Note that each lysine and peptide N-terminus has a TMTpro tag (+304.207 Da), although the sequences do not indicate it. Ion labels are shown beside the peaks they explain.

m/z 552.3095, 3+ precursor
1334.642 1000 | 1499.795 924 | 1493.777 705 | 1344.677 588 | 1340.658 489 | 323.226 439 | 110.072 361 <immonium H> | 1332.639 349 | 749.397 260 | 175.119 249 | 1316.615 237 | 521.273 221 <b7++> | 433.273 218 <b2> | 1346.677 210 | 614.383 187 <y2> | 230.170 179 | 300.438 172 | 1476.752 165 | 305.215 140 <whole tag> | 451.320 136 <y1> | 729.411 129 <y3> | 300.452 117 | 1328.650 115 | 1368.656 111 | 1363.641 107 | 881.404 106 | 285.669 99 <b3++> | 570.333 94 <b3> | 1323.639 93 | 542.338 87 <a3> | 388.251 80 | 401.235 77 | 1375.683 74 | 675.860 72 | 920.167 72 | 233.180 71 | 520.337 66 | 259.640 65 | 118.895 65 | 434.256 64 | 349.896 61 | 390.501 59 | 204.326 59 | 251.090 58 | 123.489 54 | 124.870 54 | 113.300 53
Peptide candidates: {"GAHAREDYK": 0.98}
Calculated monoisotopic mass: 1653.9084 Da
Precursor error: -1.0 ppm
Explained intensity: 18%
Backbone bonds with an ion: 5 of 8
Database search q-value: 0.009
Protein: Succinate dehydrogenase [ubiquinone] flavoprotein subunit, mitochondrial (SDHA, P31040)
Position in protein: 590-598
Protein's organism: Homo sapiens
Order taken from the database: G1-A2, A4-E6

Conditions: Species of origin: Homo sapiens. Protein digestion was performed with trypsin. Measured on Q Exactive HF-X. The software merged each recognised isotope cluster into one peak at charge 1.